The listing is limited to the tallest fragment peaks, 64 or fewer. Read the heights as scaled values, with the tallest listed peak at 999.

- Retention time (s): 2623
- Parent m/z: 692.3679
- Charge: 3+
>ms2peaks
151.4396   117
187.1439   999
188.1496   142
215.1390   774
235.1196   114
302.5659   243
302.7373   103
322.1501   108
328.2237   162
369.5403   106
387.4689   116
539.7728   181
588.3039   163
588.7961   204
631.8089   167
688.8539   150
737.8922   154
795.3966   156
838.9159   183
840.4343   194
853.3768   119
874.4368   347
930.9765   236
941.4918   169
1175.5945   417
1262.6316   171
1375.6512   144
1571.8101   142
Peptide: TLLASDVLSPHTHDVGTVGR
Confidence: firm
Modifications: none
Chemical formula: C89H147N27O30
Monoisotopic mass: 2074.0807 Da
Share of listed intensity explained: 79%
Protein match: Bactericidal permeability-increasing protein (ASPBRDRAFT_136066, A0A1L9U708)
Position in protein: 53-72
Protein's organism: Aspergillus brasiliensis
Ion assignments:
840.4343	y8
941.4918	y9
539.7728	y10^2+
1175.5945	y11
588.3039	y11^2+
1262.6316	y12
631.8089	y12^2+
737.8922	y14^2+
795.3966	y15^2+
838.9159	y16^2+
874.4368	y17^2+
930.9765	y18^2+
215.1390	b2
328.2237	b3
1571.8101	y15-18
187.1439	a2
235.1196	PH internal
322.1501	SPH internal
188.1496	a2 iso1

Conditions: The sample was prepared from Aspergillus brasiliensis CBS 101740. The digestion used trypsin. MS instrument: Q Exactive HF.